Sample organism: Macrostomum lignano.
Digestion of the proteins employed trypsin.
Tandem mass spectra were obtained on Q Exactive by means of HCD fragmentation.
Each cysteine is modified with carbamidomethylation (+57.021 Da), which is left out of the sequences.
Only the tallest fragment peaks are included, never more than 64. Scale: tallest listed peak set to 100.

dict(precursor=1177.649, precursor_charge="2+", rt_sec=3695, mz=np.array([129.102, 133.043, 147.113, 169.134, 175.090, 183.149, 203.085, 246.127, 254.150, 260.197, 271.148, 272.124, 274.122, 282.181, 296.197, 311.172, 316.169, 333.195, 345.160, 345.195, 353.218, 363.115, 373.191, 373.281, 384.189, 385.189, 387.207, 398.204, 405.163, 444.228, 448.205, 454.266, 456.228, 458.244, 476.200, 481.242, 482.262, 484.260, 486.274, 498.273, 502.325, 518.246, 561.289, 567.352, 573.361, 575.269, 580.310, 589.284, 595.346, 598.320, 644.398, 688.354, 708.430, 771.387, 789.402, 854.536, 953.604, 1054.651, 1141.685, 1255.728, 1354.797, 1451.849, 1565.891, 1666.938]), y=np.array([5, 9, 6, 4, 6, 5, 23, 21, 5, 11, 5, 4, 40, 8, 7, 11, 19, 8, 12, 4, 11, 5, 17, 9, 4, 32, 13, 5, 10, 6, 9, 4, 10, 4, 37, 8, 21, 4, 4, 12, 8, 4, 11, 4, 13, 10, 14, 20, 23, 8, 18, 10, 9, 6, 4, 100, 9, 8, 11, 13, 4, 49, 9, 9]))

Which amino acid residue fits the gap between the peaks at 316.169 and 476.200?
The step is 160.031; cysteine (C) with carbamidomethylation has residue mass 160.031 and matches it.

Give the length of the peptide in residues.
22 amino acid residues.

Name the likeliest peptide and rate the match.
* AMICIVTNPVNSTVPIAAEILK | firm

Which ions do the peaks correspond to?
129.102 y1-H2O | 133.043 imm(C(cam)) | 147.113 y1 | 175.090 a2 | 203.085 b2 | 246.127 IC-CO internal | 260.197 y2 | 272.124 AAE internal | 274.122 IC internal | 282.181 PIA internal | 311.172 NPV internal | 316.169 b3 | 353.218 PIAA internal | 373.191 CIV internal | 373.281 y3 | 387.207 ICI internal | 398.204 PVNS internal | 405.163 MIC internal | 448.205 a4 | 476.200 b4 | 482.262 PIAAE internal | 486.274 ICIV internal | 502.325 y4 | 518.246 MICI internal | 561.289 a5 | 573.361 y5 | 589.284 b5 | 595.346 PIAAEI internal | 598.320 PVNSTV internal | 644.398 y6 | 688.354 b6 | 771.387 b7-H2O | 789.402 b7 | 854.536 y8 | 953.604 y9 | 1054.651 y10 | 1141.685 y11 | 1255.728 y12 | 1354.797 y13 | 1451.849 y14 | 1565.891 y15 | 1666.938 y16

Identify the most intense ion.
The peak at m/z 854.536 belongs to y8, i.e. the last 8 residues (PIAAEILK), charge 1+.

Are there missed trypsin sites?
No missed cleavages.